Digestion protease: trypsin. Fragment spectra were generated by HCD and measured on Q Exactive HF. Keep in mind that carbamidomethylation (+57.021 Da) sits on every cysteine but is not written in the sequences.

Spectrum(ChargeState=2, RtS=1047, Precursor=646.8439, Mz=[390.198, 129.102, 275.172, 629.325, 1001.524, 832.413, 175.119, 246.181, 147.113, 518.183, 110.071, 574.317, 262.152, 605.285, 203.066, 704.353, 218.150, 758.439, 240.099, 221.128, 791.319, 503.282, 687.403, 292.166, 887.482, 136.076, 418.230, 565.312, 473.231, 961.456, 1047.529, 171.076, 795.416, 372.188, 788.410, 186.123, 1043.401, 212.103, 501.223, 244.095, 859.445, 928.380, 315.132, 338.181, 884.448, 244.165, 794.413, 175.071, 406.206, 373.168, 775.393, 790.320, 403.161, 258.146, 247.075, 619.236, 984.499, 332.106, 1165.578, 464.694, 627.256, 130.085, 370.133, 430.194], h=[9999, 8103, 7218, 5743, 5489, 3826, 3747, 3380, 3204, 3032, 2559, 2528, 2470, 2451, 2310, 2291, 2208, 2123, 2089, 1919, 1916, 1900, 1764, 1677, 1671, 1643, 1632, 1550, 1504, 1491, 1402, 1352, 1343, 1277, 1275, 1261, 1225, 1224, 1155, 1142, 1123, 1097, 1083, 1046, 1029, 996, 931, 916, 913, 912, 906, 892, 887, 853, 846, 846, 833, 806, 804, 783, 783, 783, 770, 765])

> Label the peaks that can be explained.
147.113,y1 +K
246.181,y2 +V
418.230,y4 +GD
574.317,y6 +GV
687.403,y7 +L
758.439,y8 +A
887.482,y9 +E
1001.524,y10 +N
565.312,y11++ +K
292.166,b2 +YK
406.206,b3 +N
129.102,y1-H2O
130.085,y1-NH3
984.499,y10-NH3
315.132,int(NEA)
372.188,int(KNE)
136.076,Y immonium

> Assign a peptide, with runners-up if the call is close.
YKNEALGVGDVK
Reliability: very high, 99%